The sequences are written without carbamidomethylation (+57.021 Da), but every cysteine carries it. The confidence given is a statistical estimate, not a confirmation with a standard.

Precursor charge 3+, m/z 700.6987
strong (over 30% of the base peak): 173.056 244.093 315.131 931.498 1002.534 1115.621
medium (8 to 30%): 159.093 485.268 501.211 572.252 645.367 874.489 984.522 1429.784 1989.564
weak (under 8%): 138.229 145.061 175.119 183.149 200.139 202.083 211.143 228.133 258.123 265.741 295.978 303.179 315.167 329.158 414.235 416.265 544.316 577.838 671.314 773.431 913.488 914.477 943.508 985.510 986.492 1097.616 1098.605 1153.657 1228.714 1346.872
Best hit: (carb)-EAAWAVSNILAGTQTQIQR - 90%
Elemental formula: C90H146N28O30
Calculated mass: 2099.0760 Da
Error: -0.8 ppm
Matched intensity: 91%
Bond coverage: 17 of 18
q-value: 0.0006
Species: Trichoplusia ni
Residues whose order the peaks leave open: S7-N8
What each peak is:
- y1, 175.119
- y2, 303.179
- y3, 416.265
- y4, 544.316
- y5, 645.367
- y6, 773.431
- y7, 874.489
- y8, 931.498
- y9, 1002.534
- y10, 1115.621
- y11, 1228.714
- y13, 1429.784
- b1, 173.056
- b2, 244.093
- b3, 315.131
- b4, 501.211
- b5, 572.252
- b6, 671.314
- y8-H2O, 913.488
- y8-NH3, 914.477
- y9-H2O, 984.522
- y9-NH3, 985.510
- y10-H2O, 1097.616
- y10-NH3, 1098.605
- a1, 145.061
- NI-CO internal, 200.139
- SN internal, 202.083
- NI internal, 228.133
- AW internal, 258.123
- SNI internal, 315.167
- VSNI internal, 414.235
- immonium W, 159.093

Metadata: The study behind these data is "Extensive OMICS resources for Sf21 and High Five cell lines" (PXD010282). Species listed for the study: Spodoptera frugiperda and Trichoplusia ni. The peptides result from digestion with trypsin. The peak lists were processed by MaxQuant, which moves fragments of known charge to their 1+ m/z.